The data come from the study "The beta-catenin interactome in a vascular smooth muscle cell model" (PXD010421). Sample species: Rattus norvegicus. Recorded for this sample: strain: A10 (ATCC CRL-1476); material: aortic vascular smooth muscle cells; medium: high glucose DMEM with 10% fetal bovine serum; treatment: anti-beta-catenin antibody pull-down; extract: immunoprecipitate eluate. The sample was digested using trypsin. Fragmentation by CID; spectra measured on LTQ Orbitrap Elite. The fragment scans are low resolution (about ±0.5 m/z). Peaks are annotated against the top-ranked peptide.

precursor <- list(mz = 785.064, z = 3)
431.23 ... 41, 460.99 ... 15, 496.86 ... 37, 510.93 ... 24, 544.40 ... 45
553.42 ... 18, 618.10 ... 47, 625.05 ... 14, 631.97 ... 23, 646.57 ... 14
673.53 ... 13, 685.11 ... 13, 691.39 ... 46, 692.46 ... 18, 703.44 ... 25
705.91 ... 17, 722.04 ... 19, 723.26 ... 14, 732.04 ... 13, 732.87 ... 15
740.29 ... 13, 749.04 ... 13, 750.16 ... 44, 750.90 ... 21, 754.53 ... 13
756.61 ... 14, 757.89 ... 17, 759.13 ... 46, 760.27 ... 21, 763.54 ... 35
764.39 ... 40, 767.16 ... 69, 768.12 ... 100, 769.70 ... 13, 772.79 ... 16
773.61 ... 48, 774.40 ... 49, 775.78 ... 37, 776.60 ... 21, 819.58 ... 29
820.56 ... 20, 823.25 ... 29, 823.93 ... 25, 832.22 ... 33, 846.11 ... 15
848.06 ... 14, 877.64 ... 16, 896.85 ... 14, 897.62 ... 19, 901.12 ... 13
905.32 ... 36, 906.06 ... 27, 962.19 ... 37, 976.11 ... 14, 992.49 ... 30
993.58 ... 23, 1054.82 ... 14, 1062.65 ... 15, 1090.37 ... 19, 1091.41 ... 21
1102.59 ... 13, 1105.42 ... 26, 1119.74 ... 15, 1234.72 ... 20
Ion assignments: y5 at 544.40 | y6 +F at 691.39 | y14^2 at 768.12 | y18^2 at 962.19 | b3 +[Carbamidomethyl]-ELM at 431.23 | b7 at 819.58 | b14^2 at 775.78 | b15^2 +I at 832.22 | b16^2 +F at 905.32 | y6 13C at 692.46
Putative IDs:
  [Carbamidomethyl]-ELMGMLSTSLADQDIFNAVIK (long shot, 35%)